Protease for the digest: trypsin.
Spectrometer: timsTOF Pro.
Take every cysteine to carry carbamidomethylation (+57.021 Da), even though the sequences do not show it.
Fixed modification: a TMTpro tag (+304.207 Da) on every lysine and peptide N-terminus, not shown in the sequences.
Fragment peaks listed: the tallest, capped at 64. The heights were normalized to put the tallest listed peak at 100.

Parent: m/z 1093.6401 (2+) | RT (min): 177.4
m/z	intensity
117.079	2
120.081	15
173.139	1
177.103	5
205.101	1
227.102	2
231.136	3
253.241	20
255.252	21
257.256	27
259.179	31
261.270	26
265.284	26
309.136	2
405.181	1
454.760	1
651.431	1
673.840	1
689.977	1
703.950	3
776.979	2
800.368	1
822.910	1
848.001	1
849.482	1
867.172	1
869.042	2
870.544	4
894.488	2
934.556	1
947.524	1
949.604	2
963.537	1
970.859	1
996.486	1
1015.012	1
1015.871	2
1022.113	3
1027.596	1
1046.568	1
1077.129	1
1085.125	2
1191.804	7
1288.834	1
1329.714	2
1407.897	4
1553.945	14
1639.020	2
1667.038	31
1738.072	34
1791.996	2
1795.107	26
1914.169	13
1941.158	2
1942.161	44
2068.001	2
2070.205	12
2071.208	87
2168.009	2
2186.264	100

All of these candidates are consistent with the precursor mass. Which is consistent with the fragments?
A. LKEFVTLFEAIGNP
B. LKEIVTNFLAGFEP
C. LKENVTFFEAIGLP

Candidate B. A count of matched b and y ions gives 1 for A, 8 for B and 1 for C.

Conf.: 0.99
Peaks accounted for: 1191.804 is b5 | 703.950 is b7^2+ | 1553.945 is b8 | 1667.038 is b9 | 1738.072 is b10 | 1795.107 is b11 | 1942.161 is b12 | 2071.208 is b13 | 227.102 is y2-H2O | 1027.596 is b13-NH3^2+ | 1914.169 is a12 | 1085.125 is precursor-NH3^2+ | 2186.264 is precursor | 120.081 is F immonium